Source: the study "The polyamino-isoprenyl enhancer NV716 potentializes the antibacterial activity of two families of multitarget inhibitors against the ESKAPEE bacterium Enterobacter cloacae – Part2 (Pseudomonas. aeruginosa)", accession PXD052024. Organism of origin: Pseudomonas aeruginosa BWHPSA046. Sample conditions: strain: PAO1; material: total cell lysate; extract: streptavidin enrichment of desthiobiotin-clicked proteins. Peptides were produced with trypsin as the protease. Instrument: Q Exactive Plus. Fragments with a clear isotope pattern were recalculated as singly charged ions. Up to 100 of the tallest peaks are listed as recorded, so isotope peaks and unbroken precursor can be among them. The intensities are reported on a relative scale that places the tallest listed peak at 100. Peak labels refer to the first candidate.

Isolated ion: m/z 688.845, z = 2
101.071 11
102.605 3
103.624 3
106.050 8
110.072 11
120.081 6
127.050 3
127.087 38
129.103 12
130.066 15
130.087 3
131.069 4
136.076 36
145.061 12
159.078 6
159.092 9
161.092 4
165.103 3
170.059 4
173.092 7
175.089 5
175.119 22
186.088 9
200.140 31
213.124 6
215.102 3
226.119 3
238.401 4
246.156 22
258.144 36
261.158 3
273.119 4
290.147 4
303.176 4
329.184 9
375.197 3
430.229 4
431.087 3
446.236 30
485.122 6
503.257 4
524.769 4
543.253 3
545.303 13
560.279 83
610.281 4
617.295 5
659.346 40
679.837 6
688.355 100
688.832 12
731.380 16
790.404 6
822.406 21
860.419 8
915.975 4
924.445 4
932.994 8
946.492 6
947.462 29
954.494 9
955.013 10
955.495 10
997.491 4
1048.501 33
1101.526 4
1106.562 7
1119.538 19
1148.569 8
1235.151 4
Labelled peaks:
mz,ion
446.24,y4
545.30,y5
731.38,y6
860.42,y7
947.46,y8
1048.50,y9
1119.54,y10
560.28,y10 2+
145.06,b2
258.14,b3
329.18,b4
430.23,b5
129.10,y1-H2O
130.09,y1-NH3
1101.53,y10-H2O
127.05,b2-H2O
679.84,precursor-H2O 2+
173.09,internal AT
101.07,Imm-Q
159.09,Imm-W
Peptide call: SGLATSEWVGNQK
Conf.: 0.99
Competing matches: none close
Modifications: none; Chemical formula: C59H93N17O21; Monoisotopic mass: 1375.6732 Da; Backbone bonds with an ion: 8 of 12; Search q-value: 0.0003; Observed mass: 1375.675 Da